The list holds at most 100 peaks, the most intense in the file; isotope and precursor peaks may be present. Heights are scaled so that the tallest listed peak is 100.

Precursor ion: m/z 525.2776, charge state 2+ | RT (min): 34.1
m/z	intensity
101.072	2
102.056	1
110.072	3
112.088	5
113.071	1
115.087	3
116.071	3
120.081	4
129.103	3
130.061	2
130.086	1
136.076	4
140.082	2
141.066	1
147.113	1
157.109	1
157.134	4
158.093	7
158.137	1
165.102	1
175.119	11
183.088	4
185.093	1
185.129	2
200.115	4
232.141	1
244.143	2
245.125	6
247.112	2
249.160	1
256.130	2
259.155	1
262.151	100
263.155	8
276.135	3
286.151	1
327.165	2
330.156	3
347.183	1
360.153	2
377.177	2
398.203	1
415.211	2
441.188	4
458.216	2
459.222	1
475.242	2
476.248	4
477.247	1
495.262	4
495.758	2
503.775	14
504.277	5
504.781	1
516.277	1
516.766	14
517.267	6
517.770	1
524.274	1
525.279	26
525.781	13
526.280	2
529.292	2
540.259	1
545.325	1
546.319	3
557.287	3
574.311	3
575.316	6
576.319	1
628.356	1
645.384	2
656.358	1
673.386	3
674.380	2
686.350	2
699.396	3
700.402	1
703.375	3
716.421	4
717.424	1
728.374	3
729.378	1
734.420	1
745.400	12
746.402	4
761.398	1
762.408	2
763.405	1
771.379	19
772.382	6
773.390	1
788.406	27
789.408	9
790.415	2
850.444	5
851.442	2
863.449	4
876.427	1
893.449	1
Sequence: (carb)-RFQVVDSR
Estimated probability: 99%
Theoretical neutral mass: 1048.5414 Da; Precursor error: -0.7 ppm; Taxon: Homo sapiens; Neutral mass: 1048.541 Da; Order not fixed by the main ion series: none
Peak identities: Imm-Q (101.072) | Imm-R-NH3 (112.088) | Imm-F (120.081) | y1-H2O (157.109) | y1-NH3 (158.093) | y1 (175.119) | b1 (200.115) | y2-H2O (244.143) | y2-NH3 (245.125) | y2 (262.151) | y2 isotope (263.155) | int. FQ (276.135) | b2-NH3 (330.156) | b2 (347.183) | y3-NH3 (360.153) | y3 (377.177) | b3-NH3 (458.216) | b3-NH3 isotope (459.222) | b3 (475.242) | y4 (476.248) | y4 isotope (477.247) | p-H2O++ (516.277) | p-NH3++ (516.766) | p-NH3++ isotope (517.267) | p-NH3++ 2nd isotope (517.770) | p++ (525.279) | p++ isotope (525.781) | p++ 2nd isotope (526.280) | a4 (546.319) | b4-NH3 (557.287) | b4 (574.311) | y5 (575.316) | y5 isotope (576.319) | a5 (645.384) | b5-NH3 (656.358) | b5 (673.386) | y6-NH3 (686.350) | y6 (703.375) | b6-NH3 (771.379) | b6-NH3 isotope (772.382) | b6-NH3 2nd isotope (773.390) | b6 (788.406) | b6 isotope (789.408) | b6 2nd isotope (790.415) | y7 (850.444) | y7 isotope (851.442)

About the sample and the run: Organism of origin: Homo sapiens. Experimental condition: material: liver tissue; method: LC-MS/MS, Q Exactive HF. Proteins were subjected to digestion with trypsin. The method of fragmentation was HCD.